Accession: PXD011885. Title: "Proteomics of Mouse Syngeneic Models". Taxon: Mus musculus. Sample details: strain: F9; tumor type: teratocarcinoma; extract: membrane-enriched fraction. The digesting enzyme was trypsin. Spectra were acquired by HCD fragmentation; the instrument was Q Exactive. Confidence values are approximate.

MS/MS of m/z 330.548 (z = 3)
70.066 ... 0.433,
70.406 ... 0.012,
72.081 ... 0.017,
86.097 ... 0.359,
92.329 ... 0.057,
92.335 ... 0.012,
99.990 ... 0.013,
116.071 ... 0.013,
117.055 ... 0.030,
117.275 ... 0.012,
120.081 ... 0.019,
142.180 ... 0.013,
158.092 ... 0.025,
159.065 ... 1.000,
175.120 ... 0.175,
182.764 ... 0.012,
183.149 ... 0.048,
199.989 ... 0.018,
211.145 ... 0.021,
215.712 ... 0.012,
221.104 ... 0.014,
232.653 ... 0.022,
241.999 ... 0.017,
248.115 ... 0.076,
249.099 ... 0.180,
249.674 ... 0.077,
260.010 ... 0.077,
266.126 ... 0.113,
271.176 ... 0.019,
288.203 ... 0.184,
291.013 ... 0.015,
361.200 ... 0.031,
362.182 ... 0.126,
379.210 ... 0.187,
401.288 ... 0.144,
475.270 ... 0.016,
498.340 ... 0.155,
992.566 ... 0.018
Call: QHLLPLLR, confident
Matched intensity: 63%; Protein match: Protein myomixer (Mymx, Q2Q5T5); Location: 27-34; Species: Mus musculus; Order not shown by the fragments: Q1-H2
Fragment ions:
  70.07 imm P
  86.10 imm L/I
  158.09 y1-NH3
  175.12 y1
  183.15 int LP-CO
  211.15 int LP
  248.12 b2-H2O
  249.10 b2-NH3
  249.67 y4^2+
  266.13 b2
  271.18 y2-NH3
  288.20 y2
  361.20 b3-H2O
  362.18 b3-NH3
  379.21 b3
  401.29 y3
  475.27 b4-NH3
  498.34 y4